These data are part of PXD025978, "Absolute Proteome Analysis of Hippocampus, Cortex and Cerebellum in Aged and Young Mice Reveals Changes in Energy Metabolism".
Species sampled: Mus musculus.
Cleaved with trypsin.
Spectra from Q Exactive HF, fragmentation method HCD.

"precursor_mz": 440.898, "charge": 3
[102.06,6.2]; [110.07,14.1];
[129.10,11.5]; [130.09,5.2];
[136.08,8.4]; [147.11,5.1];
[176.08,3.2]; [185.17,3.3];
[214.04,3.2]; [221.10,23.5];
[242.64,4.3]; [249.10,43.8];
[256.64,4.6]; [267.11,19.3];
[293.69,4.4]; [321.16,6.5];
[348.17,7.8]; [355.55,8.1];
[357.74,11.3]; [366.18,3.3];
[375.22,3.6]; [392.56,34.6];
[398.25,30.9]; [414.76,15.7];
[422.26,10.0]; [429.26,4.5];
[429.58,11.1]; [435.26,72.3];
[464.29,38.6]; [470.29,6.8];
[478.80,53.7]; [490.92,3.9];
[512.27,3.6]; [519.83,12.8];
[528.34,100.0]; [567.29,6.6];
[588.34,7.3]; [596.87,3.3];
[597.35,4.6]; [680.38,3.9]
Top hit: RAFHEIYQTR (0.90)
Modified residues: none
Molecular formula: C59H89N19O16
Monoisotopic mass: 1319.6735 Da
Share of listed intensity explained: 9%
Bonds covered: 4 of 9
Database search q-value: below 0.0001
Protein: Nesprin-1 (Syne1, Q6ZWR6)
Organism: Mus musculus
Neutral mass: 1319.672 Da
Order taken from the database: R1-F3, Y7-R10
Ions assigned: y4 (567.29) | y5 (680.38) | b3 (375.22) | b4 (512.27) | b4++ (256.64) | b5++ (321.16) | imm(E) (102.06) | imm(H) (110.07) | imm(Y) (136.08)